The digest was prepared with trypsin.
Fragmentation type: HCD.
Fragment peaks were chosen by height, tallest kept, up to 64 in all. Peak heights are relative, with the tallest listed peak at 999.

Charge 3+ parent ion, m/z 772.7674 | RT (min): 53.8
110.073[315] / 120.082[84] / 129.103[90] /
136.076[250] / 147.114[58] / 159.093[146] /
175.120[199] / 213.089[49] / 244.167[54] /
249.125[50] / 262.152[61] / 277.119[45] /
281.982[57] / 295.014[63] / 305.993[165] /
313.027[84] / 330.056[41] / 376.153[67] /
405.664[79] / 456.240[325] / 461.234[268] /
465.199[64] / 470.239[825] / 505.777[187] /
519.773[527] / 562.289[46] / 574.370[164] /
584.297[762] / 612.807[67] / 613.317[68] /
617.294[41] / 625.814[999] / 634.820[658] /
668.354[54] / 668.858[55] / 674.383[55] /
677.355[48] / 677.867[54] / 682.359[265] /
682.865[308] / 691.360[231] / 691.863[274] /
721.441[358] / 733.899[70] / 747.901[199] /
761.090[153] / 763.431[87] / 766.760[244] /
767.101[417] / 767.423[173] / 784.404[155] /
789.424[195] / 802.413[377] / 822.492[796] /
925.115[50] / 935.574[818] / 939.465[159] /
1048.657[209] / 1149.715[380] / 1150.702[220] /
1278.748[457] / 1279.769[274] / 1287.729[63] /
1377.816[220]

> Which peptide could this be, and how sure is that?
{"RDLQTSTHVETLLTFSALKR": 0.99}

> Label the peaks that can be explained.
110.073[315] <imm H> / 120.082[84] <imm F> / 129.103[90] <?> /
136.076[250] <?> / 147.114[58] <?> / 159.093[146] <?> /
175.120[199] <y1> / 213.089[49] <?> / 244.167[54] <?> /
249.125[50] <internal TF> / 262.152[61] <?> / 277.119[45] <?> /
281.982[57] <?> / 295.014[63] <?> / 305.993[165] <?> /
313.027[84] <?> / 330.056[41] <?> / 376.153[67] <?> /
405.664[79] <?> / 456.240[325] <?> / 461.234[268] <b8-H2O 2+> /
465.199[64] <?> / 470.239[825] <b8 2+> / 505.777[187] <?> /
519.773[527] <b9 2+> / 562.289[46] <?> / 574.370[164] <y5> /
584.297[762] <b10 2+> / 612.807[67] <?> / 613.317[68] <?> /
617.294[41] <?> / 625.814[999] <b11-H2O 2+> / 634.820[658] <b11 2+> /
668.354[54] <?> / 668.858[55] <?> / 674.383[55] <?> /
677.355[48] <?> / 677.867[54] <?> / 682.359[265] <b12-H2O 2+> /
682.865[308] <b12-H2O 2+ iso1> / 691.360[231] <b12 2+> / 691.863[274] <b12 2+ iso1> /
721.441[358] <y6> / 733.899[70] <?> / 747.901[199] <b13 2+> /
761.090[153] <?> / 763.431[87] <?> / 766.760[244] <parent-H2O 3+> /
767.101[417] <parent-H2O 3+ iso1> / 767.423[173] <?> / 784.404[155] <b7-H2O> /
789.424[195] <b14-H2O 2+> / 802.413[377] <b7> / 822.492[796] <y7> /
925.115[50] <?> / 935.574[818] <y8> / 939.465[159] <b8> /
1048.657[209] <y9> / 1149.715[380] <y10> / 1150.702[220] <?> /
1278.748[457] <y11> / 1279.769[274] <?> / 1287.729[63] <?> /
1377.816[220] <y12>